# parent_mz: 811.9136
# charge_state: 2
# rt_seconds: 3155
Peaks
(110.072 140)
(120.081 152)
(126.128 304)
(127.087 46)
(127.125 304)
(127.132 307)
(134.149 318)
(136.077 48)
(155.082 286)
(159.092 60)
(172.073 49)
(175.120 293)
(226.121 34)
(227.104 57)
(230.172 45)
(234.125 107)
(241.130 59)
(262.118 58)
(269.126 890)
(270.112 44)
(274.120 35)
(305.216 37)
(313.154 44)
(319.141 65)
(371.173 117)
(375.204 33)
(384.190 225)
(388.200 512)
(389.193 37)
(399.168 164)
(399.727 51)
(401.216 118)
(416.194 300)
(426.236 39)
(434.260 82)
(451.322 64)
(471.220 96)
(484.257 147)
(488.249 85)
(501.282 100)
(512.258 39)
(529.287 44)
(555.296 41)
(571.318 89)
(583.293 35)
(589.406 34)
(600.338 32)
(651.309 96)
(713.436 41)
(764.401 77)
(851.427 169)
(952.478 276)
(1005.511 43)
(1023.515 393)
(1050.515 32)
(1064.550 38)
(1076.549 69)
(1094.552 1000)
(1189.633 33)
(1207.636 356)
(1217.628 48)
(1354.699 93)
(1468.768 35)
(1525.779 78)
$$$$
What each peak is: {"120.081": "F immonium", "127.087": "a2", "136.077": "Y immonium", "155.082": "b2", "172.073": "internal-GN", "175.120": "y1", "227.104": "internal-PE", "234.125": "internal-NF-CO", "241.130": "a3", "262.118": "internal-NF", "269.126": "b3", "319.141": "internal-GNF", "375.204": "internal-NFI", "384.190": "y3-NH3", "388.200": "a4", "399.168": "b4-NH3", "401.216": "y3", "416.194": "b4", "471.220": "y4-NH3", "488.249": "y4", "512.258": "y9 2+", "583.293": "b6-NH3", "651.309": "y5", "764.401": "y6", "851.427": "y7", "952.478": "y8", "1005.511": "y9-H2O", "1023.515": "y9", "1076.549": "y10-H2O", "1094.552": "y10", "1189.633": "y11-H2O", "1207.636": "y11", "1354.699": "y12", "1525.779": "y14"}
Best hit: PGNFIAATSLYSPER
How sure: secure, 99%
Modified residues: none | Molecular formula: C73H111N19O23 | Calculated monoisotopic mass: 1621.8100 Da | Matched intensity: 70% | Bonds covered: 13 of 14 | Protein match: D-beta-hydroxybutyrate dehydrogenase, mitochondrial (Bdh1, Q80XN0) | Residues: 238-252 | Residues the ladder does not order: P13-E14

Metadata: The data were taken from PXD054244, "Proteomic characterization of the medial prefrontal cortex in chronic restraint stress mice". The sample comes from Mus musculus. Experimental condition: material: medial prefrontal cortex. Proteolysis: trypsin. What were the spectra measured on? Orbitrap Fusion Lumos.